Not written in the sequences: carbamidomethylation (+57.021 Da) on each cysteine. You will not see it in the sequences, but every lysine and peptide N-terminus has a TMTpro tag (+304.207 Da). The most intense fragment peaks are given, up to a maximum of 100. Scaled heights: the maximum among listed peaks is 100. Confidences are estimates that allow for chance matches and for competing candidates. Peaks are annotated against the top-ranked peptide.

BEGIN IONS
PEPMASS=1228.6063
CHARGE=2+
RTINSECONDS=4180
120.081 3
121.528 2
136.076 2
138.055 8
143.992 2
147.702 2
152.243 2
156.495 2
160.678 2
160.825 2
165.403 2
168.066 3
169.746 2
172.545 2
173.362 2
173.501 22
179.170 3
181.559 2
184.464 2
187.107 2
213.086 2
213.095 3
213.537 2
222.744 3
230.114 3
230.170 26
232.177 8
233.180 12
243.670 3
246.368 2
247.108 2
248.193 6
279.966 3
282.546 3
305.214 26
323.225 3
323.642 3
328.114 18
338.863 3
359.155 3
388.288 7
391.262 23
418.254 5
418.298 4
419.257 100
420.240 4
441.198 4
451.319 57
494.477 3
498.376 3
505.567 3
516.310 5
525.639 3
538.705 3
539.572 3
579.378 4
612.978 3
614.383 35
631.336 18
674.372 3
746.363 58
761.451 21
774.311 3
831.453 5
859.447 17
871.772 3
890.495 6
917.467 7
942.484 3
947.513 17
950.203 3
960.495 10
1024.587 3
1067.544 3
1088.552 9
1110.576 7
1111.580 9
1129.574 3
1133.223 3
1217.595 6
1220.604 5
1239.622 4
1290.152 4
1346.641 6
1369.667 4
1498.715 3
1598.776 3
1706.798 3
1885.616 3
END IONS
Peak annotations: [(451.319, "y1"), (614.383, "y2"), (761.451, "y3"), (890.495, "y4"), (947.513, "y5"), (1110.576, "y6"), (1239.622, "y7"), (419.257, "b1"), (516.310, "b2"), (631.336, "b3"), (746.363, "b4"), (859.447, "b5"), (960.495, "b6"), (1088.552, "b7"), (1217.595, "b8"), (1346.641, "b9"), (942.484, "b6-H2O"), (391.262, "a1"), (831.453, "a5"), (213.086, "PD internal"), (230.114, "TQ internal"), (328.114, "PDD internal"), (359.155, "TQE internal"), (441.198, "PDDI internal"), (120.081, "Imm-F"), (136.076, "Imm-Y"), (305.214, "cleaved tag"), (1111.580, "y6 M+1")]
Sequence: NPDDITQEEYGEFYK
Confidence in the match: secure, 99%
Alternative assignments: none close
Modifications: only the fixed ones
Monoisotopic mass: 2455.2040 Da
Bond coverage: 14 of 14
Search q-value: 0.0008
Residues the ladder does not order: none

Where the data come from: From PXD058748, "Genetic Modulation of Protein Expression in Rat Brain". Sample: Rattus norvegicus. Recorded for this sample: material: whole brain. Proteolytic enzyme: trypsin. The mass spectrometer used was Orbitrap Fusion, with HCD as the fragmentation method.